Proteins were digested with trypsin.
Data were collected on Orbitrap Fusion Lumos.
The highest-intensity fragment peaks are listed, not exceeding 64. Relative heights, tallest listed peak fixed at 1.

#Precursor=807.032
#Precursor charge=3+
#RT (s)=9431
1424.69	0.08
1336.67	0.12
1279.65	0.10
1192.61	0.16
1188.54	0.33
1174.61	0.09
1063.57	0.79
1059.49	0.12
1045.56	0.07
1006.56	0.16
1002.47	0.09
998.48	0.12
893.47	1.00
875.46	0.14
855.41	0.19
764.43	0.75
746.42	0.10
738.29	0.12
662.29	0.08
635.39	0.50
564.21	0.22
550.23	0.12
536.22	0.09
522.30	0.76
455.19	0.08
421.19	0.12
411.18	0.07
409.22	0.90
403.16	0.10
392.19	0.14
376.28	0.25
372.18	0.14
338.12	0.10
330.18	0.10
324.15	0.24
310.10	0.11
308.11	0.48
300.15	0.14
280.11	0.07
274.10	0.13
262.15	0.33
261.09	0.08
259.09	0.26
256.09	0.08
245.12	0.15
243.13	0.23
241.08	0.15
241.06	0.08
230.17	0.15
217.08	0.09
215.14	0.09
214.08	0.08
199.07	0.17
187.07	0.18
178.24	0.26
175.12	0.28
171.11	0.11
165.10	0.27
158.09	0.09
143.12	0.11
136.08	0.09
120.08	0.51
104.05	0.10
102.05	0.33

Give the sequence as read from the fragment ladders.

The precursor's neutral mass is 2418.074 Da, given m/z 807.032 and charge 3+.

Reading the y ions from the C-terminus, with water plus a proton (19.018) as the start:
y1 175.12: +156.10 = R
y2 262.15: +87.03 = S
y3 409.22: +147.07 = F
y4 522.30: +113.08 = L/I
y5 635.39: +113.09 = L/I
y6 764.43: +129.04 = E
y7 893.47: +129.04 = E
y8 1006.56: +113.09 = L/I
y9 1063.57: +57.01 = G
y10 1192.61: +129.04 = E
y11 1279.65: +87.04 = S
y12 1336.67: +57.02 = G
From the end of the y ladder to the whole peptide (MH+): 1082.41 = a gap of unknown composition

Series: b; read from: N-terminus; start: a proton (1.007):
b2 308.11: +307.10 = tentatively C(+57.02) + F, order unknown
b3 421.19: +113.08 = L/I
b4 550.23: +129.04 = E
b6 738.29: +188.06 = tentatively G + M, or S + T, order unknown

The complement of y 1336.67 lies 345.13 from b 738.29: a gap of unknown composition

So far the sequence reads [gap 307.10]LE[gap 188.06][gap 345.13]GSEGLEELLFSR, with masses in place of the unread parts. Read L as L or I.

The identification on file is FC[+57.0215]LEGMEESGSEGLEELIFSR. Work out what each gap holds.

FC[+57.0215] accounts for the 307.10 gap (calc. 307.099).
GM accounts for the 188.06 gap (calc. 188.062).
EES accounts for the 345.13 gap (calc. 345.117).
Calculated mass 2418.072 Da; observed 2418.074 Da.

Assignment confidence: 0.99
Ions assigned:
y7 893.47
y3 409.22
y9 1063.57
y4 522.30
y6 764.43
immonium F 120.08
y5 635.39
b2 308.11
y2 262.15
immonium E 102.05
y1 175.12
internal EE 259.09
internal LE 243.13
internal EG 187.07
internal ES-H2O 199.07
y10 1192.61
y8 1006.56
internal EE-H2O 241.08
y2-NH3 245.12
y3-NH3 392.19
y7-H2O 875.46
internal LEE 372.18
internal LEG 300.15
internal ESG 274.10
b6 738.29
b4 550.23
y12 1336.67
b3 421.19
internal GL 171.11
internal GL-CO 143.12
internal C[+57.0215]LE 403.16
y11 1279.65
immonium M 104.05
y6-H2O 746.42
internal LE-CO 215.14
internal ES 217.08
y10-H2O 1174.61
y1-NH3 158.09
internal ESG-H2O 256.09
internal ME 261.09
a2 280.11
y9-H2O 1045.56